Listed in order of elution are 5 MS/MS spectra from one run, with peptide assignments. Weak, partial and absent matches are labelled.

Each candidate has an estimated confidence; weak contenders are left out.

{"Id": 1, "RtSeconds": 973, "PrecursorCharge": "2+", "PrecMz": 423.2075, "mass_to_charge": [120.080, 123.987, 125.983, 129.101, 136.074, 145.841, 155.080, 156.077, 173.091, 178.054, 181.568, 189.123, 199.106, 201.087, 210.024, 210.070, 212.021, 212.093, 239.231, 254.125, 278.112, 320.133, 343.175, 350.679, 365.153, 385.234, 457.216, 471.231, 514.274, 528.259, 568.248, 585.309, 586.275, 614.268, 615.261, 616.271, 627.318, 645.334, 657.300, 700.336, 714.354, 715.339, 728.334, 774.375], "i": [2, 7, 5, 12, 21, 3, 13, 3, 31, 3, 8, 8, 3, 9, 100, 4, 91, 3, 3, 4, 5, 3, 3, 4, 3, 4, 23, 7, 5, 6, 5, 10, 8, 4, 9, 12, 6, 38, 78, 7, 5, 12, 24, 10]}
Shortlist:
1. AENRADAV (prob. 95%)
PTMs: none
Error: -4.1 ppm
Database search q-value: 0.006
Fragment assignments:
a2: 173.09
y2: 189.12
b2: 201.09
internal RAD: 343.18
internal NRAD: 457.22
b4: 471.23
y6-H2O: 627.32
y6: 645.33
b6: 657.30
a7: 700.34
b7: 728.33
y7: 774.38

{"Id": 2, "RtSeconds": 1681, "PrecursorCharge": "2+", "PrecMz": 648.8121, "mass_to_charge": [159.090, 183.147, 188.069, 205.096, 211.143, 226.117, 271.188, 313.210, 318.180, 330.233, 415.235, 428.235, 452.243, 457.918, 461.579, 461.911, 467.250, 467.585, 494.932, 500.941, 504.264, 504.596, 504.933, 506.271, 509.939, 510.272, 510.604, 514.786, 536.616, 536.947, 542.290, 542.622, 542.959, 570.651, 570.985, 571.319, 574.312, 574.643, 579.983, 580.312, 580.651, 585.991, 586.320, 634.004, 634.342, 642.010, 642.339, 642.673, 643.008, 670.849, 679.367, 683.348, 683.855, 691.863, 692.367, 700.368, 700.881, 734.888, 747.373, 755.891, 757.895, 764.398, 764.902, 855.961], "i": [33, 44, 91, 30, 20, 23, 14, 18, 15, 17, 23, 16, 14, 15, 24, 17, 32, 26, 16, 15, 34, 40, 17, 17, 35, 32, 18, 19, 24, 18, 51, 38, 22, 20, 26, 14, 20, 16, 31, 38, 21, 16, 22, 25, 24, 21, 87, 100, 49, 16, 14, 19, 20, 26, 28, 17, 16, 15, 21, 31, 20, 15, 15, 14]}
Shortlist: no peptide assigned

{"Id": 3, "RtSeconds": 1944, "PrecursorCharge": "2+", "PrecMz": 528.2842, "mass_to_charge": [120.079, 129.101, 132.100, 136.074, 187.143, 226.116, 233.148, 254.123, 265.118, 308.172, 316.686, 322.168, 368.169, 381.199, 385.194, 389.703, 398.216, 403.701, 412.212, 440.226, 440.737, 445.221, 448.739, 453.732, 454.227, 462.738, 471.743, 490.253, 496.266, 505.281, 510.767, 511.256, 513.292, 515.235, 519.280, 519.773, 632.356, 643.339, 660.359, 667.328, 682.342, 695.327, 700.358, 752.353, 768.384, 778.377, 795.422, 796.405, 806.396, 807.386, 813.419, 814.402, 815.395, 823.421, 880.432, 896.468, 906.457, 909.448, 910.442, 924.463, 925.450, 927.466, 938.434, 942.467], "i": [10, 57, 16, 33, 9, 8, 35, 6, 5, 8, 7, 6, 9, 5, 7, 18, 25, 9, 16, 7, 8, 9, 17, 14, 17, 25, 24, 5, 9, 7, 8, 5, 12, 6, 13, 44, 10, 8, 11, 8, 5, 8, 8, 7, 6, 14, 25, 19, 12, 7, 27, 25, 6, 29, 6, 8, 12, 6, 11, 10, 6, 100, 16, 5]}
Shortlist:
1. KNNRFYTI (prob. 98%)
PTMs: none
Error: -2.0 ppm
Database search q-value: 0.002
Fragment assignments:
imm F: 120.08
y1: 132.10
imm Y: 136.07
b2-NH3: 226.12
y2: 233.15
internal YT: 265.12
b5-NH3 2+: 322.17
internal NNR: 385.19
y6-H2O 2+: 398.22
b6-NH3 2+: 403.70
b6 2+: 412.21
b7-H2O 2+: 453.73
b7-NH3 2+: 454.23
b7 2+: 462.74
b4-NH3: 496.27
b4: 513.29
precursor-H2O 2+: 519.28
precursor-NH3 2+: 519.77
a5: 632.36
b5-NH3: 643.34
b5: 660.36
y6-H2O: 795.42
y6-NH3: 796.41
b6-NH3: 806.40
y6: 813.42
b6: 823.42
a7: 896.47
b7-H2O: 906.46
y7-H2O: 909.45
y7-NH3: 910.44
b7: 924.46
y7: 927.47

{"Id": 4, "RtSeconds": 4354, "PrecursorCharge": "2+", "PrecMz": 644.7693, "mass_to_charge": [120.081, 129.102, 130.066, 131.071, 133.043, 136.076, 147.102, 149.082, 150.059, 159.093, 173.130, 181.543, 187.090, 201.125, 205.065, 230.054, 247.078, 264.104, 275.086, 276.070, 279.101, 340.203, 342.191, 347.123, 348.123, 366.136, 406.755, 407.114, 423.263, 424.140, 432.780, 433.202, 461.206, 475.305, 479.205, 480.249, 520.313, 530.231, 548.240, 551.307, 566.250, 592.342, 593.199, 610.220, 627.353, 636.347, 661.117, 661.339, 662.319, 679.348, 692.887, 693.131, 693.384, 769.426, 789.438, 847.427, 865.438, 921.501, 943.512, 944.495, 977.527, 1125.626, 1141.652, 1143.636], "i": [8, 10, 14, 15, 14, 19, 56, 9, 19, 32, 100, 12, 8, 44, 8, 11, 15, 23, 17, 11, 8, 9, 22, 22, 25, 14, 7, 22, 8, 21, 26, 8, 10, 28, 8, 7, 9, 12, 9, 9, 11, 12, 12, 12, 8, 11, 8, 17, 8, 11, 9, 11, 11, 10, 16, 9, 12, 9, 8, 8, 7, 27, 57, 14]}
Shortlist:
1. TVYDSIWC(cam)NM (prob. 99%)
PTMs: carbamidomethylation on C8
Error: -1.8 ppm
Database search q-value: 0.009
Fragment assignments:
imm C(cam): 133.04
imm Y: 136.08
y1: 150.06
imm W: 159.09
a2: 173.13
b2: 201.13
y2-NH3: 247.08
y2: 264.10
internal YDS-H2O: 348.12
internal YDS: 366.14
y3-NH3: 407.11
y3: 424.14
b4-H2O: 461.21
b5-H2O: 548.24
b5: 566.25
y4-NH3: 593.20
y4: 610.22
b6: 679.35

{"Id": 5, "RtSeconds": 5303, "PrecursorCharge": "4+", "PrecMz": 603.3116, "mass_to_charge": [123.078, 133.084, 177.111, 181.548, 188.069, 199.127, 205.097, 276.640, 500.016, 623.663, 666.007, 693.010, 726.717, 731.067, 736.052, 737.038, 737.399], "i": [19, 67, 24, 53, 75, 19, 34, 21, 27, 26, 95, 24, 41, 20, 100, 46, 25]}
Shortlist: unknown

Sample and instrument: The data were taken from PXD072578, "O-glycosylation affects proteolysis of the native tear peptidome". The sample material stems from Homo sapiens. Proteolytic digestion was not part of the sample preparation. Acquisition details: instrument Orbitrap Eclipse, fragmentation HCD.